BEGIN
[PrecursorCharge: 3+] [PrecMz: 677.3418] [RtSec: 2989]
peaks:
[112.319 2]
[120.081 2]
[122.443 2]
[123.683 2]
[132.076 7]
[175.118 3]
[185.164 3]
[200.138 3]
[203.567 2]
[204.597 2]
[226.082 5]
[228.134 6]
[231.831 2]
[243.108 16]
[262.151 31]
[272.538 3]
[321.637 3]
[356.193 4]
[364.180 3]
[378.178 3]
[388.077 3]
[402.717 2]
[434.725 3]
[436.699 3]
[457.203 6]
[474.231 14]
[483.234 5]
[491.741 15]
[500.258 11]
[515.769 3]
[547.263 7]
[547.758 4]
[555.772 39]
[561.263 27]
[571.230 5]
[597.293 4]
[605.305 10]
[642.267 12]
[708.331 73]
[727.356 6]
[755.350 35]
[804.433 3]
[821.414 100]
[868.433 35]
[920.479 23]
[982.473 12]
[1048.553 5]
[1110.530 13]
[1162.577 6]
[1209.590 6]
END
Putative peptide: M(+15.99)TGHQALINQVLFSPDSR
Match confidence: 99%
Elemental formula: C87H140N26O28S; Monoisotopic mass: 2029.0051 Da; Error: -0.8 ppm; Explained intensity: 88%; Cleavages seen: 12 of 17; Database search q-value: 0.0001; Taxon: Homo sapiens
Assignments:
120.081	Imm-F
175.118	y1
200.138	internal-IN-CO
228.134	internal-IN
243.108	internal-NQ
262.151	y2
321.637	b6++
356.193	internal-INQ
378.178	b7++
434.725	b8++
457.203	y4-NH3
474.231	y4
483.234	b9-NH3++
491.741	b9++
515.769	y9-H2O++
547.263	b10-NH3++
555.772	b10++
561.263	y5
571.230	b5
605.305	b11++
642.267	b6
708.331	y6
727.356	a7
755.350	b7
804.433	b8-CH4SO
821.414	y7
868.433	b8
920.479	y8
982.473	b9
1110.530	b10
1162.577	y10

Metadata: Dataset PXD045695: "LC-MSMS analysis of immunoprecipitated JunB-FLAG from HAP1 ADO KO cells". The sample material stems from Homo sapiens. Recorded for this sample: strain: HAP1; material: cells; genotype: ADO knockout, transfected with JUNB-FLAG plasmid; health: chronic myelogenous leukemia derived cell line; treatment: non-targeting control siRNA; dose: 25 nM siRNA; medium: IMDM; extract: JUNB-FLAG immunoprecipitation (Flag-Trap), Arg-C digest. For these measurements the instrument was Orbitrap Eclipse and fragmentation was done by HCD.